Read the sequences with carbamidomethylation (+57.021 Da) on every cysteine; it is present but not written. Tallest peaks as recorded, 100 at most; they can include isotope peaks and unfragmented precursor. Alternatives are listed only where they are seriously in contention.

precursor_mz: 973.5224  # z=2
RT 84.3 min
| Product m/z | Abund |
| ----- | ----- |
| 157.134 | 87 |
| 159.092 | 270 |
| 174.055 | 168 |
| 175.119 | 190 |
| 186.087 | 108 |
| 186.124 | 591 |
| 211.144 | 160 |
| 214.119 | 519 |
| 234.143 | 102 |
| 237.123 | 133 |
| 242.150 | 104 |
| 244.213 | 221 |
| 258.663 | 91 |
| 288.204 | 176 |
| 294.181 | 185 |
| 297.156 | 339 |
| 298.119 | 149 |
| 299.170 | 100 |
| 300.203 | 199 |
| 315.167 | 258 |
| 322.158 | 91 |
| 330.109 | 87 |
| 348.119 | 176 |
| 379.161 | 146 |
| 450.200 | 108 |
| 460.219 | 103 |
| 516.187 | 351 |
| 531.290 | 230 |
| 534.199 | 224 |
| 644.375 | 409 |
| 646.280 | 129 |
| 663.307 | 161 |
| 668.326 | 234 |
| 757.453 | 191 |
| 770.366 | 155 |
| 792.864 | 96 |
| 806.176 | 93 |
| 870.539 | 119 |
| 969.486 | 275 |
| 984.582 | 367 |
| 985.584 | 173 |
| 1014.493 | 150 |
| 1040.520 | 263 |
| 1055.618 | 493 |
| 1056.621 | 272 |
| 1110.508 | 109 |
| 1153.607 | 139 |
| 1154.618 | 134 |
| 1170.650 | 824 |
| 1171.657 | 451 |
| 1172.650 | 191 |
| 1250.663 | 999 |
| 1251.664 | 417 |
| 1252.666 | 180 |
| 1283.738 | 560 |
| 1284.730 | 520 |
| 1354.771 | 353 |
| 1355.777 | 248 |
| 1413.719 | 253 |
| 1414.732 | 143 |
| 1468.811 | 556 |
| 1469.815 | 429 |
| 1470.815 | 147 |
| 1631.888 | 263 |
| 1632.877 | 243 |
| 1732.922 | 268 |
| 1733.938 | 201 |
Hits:
1. NVTYNALDANLILNELR [99%]
PTMs: none
Backbone bonds with an ion: 14 of 16
Protein: Coatomer subunit beta (EHI_088220, A0A8U0WPB4)
Organism: Entamoeba histolytica
Precursor neutral mass: 1945.030 Da
Residues whose order the peaks leave open: N1-V2, N14-E15
Peak assignments:
y1 175.119
int NA 186.087
a2 186.124
b2 214.119
y2 288.204
b3-18 297.156
int NAL 299.170
b3 315.167
int TYN 379.161
int TYNA 450.200
b4-18 460.219
y4 531.290
y5 644.375
b6-17 646.280
b6 663.307
y6 757.453
y7 870.539
y8 984.582
y8 13C 985.584
y9 1055.618
y9 13C 1056.621
y10-17 1153.607
y10-17 13C 1154.618
y10 1170.650
y10 13C 1171.657
y11 1283.738
y12 1354.771
y12 13C 1355.777
y13 1468.811
y13 13C 1469.815
y13 13C2 1470.815
y14 1631.888
y15 1732.922
y15 13C 1733.938

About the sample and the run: Derived from Entamoeba histolytica HM-1:IMSS. Experimental condition: strain: HM-1:IMSS; material: trophozoites; genotype: empty vector (pEhEx-HA mock); treatment: DSP crosslinking; medium: BIS medium; extract: anti-HA co-immunoprecipitation eluate. The enzyme used for digestion was trypsin. The instrument in this experiment was Orbitrap Fusion Lumos.